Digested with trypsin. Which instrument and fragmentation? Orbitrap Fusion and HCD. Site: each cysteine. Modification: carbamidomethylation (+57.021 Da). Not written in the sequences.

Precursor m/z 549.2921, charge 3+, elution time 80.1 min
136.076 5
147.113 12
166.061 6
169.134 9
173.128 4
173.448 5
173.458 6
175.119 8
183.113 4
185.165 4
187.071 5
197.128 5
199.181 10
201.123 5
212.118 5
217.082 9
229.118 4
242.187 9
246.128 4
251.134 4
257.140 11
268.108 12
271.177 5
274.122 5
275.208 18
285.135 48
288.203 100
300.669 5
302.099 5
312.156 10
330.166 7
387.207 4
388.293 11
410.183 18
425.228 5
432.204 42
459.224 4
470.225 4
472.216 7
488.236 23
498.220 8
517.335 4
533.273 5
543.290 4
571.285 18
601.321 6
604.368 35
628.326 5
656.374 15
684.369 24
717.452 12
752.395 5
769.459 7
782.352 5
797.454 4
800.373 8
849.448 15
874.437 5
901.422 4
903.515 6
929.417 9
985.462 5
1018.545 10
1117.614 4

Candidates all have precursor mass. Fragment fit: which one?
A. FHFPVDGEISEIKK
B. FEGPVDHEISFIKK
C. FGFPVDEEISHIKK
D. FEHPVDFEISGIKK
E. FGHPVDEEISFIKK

Candidate A: FHFPVDGEISEIKK. A count of matched b and y ions gives 14 for A, 4 for B, 3 for C, 3 for D and 4 for E.

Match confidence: 99%
Annotation: b2 = 285.14; b3 = 432.20; y5 = 604.37; y2 = 275.21; y6 = 717.45; y1 = 147.11; a2 = 257.14; y3 = 388.29; int PVD = 312.16; y9 = 1018.55; b8 = 929.42; int PVDGE = 498.22; b7 = 800.37; int EIS = 330.17; y8 = 903.52; b5 = 628.33; int DGE = 302.10; y4 = 517.34; int FPVD = 459.22; p-H2O^3+ = 543.29; a8 = 901.42; y10 = 1117.61